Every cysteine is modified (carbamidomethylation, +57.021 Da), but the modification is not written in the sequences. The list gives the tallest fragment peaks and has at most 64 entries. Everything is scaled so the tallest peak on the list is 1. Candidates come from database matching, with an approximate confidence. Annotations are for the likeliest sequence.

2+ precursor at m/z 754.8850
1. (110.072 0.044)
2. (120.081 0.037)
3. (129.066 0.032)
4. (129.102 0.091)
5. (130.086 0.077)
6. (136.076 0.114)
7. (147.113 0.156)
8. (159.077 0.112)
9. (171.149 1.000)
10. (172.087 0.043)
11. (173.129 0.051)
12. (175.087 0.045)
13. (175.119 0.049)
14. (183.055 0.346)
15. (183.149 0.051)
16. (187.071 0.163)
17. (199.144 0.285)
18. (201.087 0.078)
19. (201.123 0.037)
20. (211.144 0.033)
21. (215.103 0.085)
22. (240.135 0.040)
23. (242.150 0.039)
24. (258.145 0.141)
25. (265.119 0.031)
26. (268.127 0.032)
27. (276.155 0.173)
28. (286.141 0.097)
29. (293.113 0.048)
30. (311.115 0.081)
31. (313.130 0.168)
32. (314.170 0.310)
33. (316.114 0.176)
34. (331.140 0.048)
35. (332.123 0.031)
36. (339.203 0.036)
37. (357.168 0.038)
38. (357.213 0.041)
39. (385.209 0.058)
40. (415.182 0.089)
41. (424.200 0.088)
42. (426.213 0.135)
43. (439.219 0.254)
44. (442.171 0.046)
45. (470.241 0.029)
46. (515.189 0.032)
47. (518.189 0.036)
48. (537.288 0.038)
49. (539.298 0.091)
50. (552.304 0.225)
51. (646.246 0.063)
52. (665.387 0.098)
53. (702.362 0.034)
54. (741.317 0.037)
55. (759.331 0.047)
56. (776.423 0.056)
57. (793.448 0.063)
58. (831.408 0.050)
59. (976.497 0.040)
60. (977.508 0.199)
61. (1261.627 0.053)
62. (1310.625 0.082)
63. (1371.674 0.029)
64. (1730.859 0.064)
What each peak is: y1-H2O (129.102), y1-NH3 (130.086), immonium Y (136.076), y1 (147.113), internal-DA-CO (159.077), a2 (171.149), internal-DA (187.071), b2 (199.144), internal-AE (201.087), internal-VD (215.103), internal-QI (242.150), y2-H2O (258.145), internal-YE-CO (265.119), y2 (276.155), internal-VDA (286.141), internal-YE (293.113), b3 (314.170), internal-DAE (316.114), internal-W(ox)Q (331.140), internal-EW(ox) (332.123), a4 (357.213), b4 (385.209), internal-VDAE (415.182), y3 (439.219), internal-DAEW(ox) (518.189), y4 (552.304), y5 (665.387), y6-NH3 (776.423), y6 (793.448), y7-H2O (977.508), y10 (1310.625)
ID: VVDAEW(ox)QILYEK (75%)
Neutral mass: 1507.755 Da

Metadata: Species in the dataset: Spodoptera frugiperda and Trichoplusia ni. Recorded for this sample: strain: Sf21; material: cells; extract: tryptic peptides, high pH reversed-phase prefractionated; method: MaxQuant Andromeda peak list, HCD FTMS. Proteolytic enzyme: trypsin. Note that fragments of known charge are reported as if singly charged.